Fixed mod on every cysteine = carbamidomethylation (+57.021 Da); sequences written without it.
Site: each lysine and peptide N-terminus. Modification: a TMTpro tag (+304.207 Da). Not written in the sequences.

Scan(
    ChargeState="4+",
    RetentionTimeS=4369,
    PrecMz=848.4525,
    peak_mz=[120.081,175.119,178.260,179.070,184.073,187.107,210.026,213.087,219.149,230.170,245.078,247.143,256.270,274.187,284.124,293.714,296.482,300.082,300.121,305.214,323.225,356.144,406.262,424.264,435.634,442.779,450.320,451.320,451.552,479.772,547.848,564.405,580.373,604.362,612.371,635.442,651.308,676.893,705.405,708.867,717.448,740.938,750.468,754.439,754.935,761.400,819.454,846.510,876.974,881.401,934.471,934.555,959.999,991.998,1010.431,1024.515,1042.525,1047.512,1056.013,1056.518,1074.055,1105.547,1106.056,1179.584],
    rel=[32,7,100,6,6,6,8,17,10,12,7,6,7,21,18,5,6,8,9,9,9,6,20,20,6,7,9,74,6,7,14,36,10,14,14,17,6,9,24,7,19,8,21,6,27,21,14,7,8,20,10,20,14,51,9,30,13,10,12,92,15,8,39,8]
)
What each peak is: 120.081 (imm. F) | 187.107 (int. VS) | 213.087 (int. PD) | 219.149 (int. VF-28) | 245.078 (int. ED) | 247.143 (int. VF) | 284.124 (int. PDA) | 300.121 (int. SPD) | 305.214 (whole tag) | 424.264 (y5(2+)) | 442.779 (b2(2+)) | 451.320 (y1) | 547.848 (b4(2+)) | 564.405 (y2) | 612.371 (b5(2+)) | 635.442 (y3) | 676.893 (b6(2+)) | 705.405 (b7(2+)) | 750.468 (y4) | 754.935 (b8(2+)) | 819.454 (b9(2+)) | 876.974 (b10(2+)) | 934.555 (y6) | 991.998 (b12(2+)) | 1047.512 (b13-18(2+)) | 1056.518 (b13(2+)) | 1106.056 (b14(2+)) | 1179.584 (b15(2+))
Best candidate: M[+15.9949]KPIEEGVEDDDEVFVSPDALK (confidence 0.99)
Modified residues: oxidation on M1; Theoretical neutral mass: 3389.7734 Da; Precursor mass error: +2.2 ppm; Cleavages seen: 18 of 21; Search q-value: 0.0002; Species: Mus musculus; Observed mass: 3389.781 Da; Order not shown by the fragments: M1-K2, P3-I4

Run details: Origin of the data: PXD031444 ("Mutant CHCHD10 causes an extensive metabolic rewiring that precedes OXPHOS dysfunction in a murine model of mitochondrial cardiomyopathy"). Taxonomy: Mus musculus. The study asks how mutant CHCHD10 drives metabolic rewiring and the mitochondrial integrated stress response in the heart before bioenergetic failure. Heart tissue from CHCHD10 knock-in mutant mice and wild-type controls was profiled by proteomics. Protein cleavage by trypsin. How were the spectra acquired? On Orbitrap Fusion Lumos, using HCD.